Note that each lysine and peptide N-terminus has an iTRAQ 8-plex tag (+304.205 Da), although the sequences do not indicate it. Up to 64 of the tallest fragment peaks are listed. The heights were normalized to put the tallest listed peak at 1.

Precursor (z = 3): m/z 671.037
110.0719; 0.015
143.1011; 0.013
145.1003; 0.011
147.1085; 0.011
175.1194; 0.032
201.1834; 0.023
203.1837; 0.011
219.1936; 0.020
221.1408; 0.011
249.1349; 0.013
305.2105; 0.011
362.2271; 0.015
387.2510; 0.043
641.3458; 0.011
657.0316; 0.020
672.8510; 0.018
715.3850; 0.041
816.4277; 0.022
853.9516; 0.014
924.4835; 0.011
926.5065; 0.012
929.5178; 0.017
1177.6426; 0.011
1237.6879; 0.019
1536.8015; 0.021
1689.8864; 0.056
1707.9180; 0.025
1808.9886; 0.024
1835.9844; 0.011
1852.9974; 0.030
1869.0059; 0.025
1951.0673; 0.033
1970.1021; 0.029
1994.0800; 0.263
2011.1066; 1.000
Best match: GLP[+15.9949]GERGRVGAP[+15.9949]GPAGAR
Confidence: speculative
Other possibilities: none
Measured neutral mass: 2010.089 Da
Identified fragments:
110.0719; 0.015 ?
143.1011; 0.013 ?
145.1003; 0.011 ?
147.1085; 0.011 ?
175.1194; 0.032 y1
201.1834; 0.023 ?
203.1837; 0.011 ?
219.1936; 0.020 ?
221.1408; 0.011 ?
249.1349; 0.013 ?
305.2105; 0.011 cleaved tag
362.2271; 0.015 ?
387.2510; 0.043 ?
641.3458; 0.011 ?
657.0316; 0.020 ?
672.8510; 0.018 ?
715.3850; 0.041 ?
816.4277; 0.022 ?
853.9516; 0.014 ?
924.4835; 0.011 ?
926.5065; 0.012 ?
929.5178; 0.017 ?
1177.6426; 0.011 ?
1237.6879; 0.019 y13
1536.8015; 0.021 y16
1689.8864; 0.056 ?
1707.9180; 0.025 ?
1808.9886; 0.024 ?
1835.9844; 0.011 ?
1852.9974; 0.030 ?
1869.0059; 0.025 ?
1951.0673; 0.033 ?
1970.1021; 0.029 ?
1994.0800; 0.263 ?
2011.1066; 1.000 parent

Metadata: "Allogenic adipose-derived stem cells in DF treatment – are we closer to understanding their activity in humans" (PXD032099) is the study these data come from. The sample derives from Homo sapiens. Experimental condition: material: wound scraping; clinical group: neuropathic diabetic foot ulcer. Proteins were proteolysed with trypsin. MS used: Q Exactive. Charge deconvolution was applied to those fragments whose charge was readable.